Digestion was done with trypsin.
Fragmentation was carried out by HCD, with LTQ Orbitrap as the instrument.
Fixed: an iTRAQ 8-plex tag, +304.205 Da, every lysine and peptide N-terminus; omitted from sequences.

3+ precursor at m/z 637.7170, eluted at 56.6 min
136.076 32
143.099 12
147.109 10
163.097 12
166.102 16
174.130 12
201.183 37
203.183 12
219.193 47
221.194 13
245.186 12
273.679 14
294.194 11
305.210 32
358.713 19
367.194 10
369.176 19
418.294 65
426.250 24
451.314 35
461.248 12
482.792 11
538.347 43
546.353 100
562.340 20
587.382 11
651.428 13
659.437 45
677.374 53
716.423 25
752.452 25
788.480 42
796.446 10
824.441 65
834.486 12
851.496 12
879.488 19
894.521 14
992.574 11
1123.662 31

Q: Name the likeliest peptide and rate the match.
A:
#1 LQLEPGKEYLI - 99%

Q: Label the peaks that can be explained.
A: immonium Y = 136.076 | y2+ = 245.186 | intact tag = 305.210 | b1+ = 418.294 | b2+ = 546.353 | y7++ = 562.340 | int. PGK = 587.382 | b3+ = 659.437 | int. EPGK = 716.423 | b8++ = 752.452 | b4+ = 788.480 | int. PGKEY = 879.488 | int. PGKEYL = 992.574 | y7+ = 1123.662

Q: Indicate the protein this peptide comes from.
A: Complement C4 (C4, P01030), residues 1672 to 1682; the same sequence is also encoded elsewhere (other genes: 1).

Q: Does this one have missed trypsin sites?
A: 1 in total, after K7.

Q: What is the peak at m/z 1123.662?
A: Assignment for m/z 1123.662: y7+, i.e. the last 7 residues (PGKEYLI), charge 1+.

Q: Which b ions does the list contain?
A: b1, b2, b3, b4 and b8.